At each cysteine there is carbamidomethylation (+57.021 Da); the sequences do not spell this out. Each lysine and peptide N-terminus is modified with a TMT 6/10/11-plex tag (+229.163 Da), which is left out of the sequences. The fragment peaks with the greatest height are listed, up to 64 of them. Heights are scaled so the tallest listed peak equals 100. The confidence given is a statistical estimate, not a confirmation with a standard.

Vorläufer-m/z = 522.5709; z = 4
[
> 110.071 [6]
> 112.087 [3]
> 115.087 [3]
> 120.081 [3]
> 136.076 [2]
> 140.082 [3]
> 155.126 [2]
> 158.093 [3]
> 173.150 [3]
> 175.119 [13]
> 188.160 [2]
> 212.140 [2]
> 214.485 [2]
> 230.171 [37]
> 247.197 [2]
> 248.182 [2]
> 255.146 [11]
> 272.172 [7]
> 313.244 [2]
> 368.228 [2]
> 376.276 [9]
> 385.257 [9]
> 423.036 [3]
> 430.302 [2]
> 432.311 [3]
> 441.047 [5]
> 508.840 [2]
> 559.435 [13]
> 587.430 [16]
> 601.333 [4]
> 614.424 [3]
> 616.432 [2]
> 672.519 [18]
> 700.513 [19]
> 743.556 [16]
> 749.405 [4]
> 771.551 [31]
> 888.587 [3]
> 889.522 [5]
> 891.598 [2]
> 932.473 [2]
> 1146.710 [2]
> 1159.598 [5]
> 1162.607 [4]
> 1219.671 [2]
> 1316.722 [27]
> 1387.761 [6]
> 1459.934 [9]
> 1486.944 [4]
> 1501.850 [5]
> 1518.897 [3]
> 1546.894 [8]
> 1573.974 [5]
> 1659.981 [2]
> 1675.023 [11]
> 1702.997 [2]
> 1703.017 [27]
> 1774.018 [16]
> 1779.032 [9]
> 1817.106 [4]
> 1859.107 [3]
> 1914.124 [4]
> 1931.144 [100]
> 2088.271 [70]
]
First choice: KLAPTCKSELPR - near certain, 99%
Modified residues: only the fixed ones
Monoisotopic mass: 2086.2541 Da
Error: +0.2 ppm
Explained intensity: 47%
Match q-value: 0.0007
Protein match: Protein Niban 2 (NIBAN2, Q96TA1)
Neutral mass: 2086.254 Da
Order not fixed by the main ion series: T5-K7
Fragment ions:
cleaved tag 230.171
b3 771.551
y9 1316.722
b9 1703.017
b2 700.513
a2 672.519
a3 743.556
b1 587.430
y1 175.119
a1 559.435
a9 1675.023
y2-NH3 255.146
y3 385.257
y2 272.172
y10 1387.761
b8 1573.974
y5 601.333
b7 1486.944
imm R-NH3 112.087
y1-NH3 158.093
y8 1219.671
int PTCKSE 932.473
y3-NH3 368.228

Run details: Sample: Homo sapiens. Protein cleavage by trypsin. Measured on Q Exactive HF-X. Peaks come from MaxQuant's processed lists, in which most multiply charged fragments are given as 1+.